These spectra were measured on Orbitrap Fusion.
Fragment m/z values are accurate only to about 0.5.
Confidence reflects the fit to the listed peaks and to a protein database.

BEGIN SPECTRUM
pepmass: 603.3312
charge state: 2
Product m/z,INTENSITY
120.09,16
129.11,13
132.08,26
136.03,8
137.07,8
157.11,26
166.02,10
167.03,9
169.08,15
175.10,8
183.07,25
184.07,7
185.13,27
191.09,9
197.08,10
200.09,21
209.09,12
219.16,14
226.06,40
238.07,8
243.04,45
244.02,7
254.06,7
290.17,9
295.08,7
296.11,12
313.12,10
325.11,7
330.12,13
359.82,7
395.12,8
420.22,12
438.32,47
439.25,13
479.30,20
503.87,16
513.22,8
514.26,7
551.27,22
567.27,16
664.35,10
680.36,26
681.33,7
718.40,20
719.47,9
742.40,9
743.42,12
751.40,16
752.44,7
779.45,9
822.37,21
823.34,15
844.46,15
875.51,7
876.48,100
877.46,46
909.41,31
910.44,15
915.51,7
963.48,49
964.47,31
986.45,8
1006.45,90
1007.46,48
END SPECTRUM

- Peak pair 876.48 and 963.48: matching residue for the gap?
  The separation is 87.00, consistent with serine (S) at residue mass 87.03.

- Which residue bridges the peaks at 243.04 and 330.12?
  The difference is 87.08, which corresponds to serine (S), residue mass 87.03.

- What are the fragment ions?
  185.13 y1, 438.32 y4, 567.27 y5, 680.36 y6, 779.45 y7, 876.48 y8, 963.48 y9, 243.04 b2, 330.12 b3, 420.22 y4-H2O, 226.06 b2-NH3, 313.12 b3-NH3, 751.40 b7-NH3, 439.25 y4 13C, 681.33 y6 13C, 752.44 b7-NH3 13C, 877.46 y8 13C

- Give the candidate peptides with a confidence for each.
  1) NQSPVLEPVGR(+10.01) - 0.99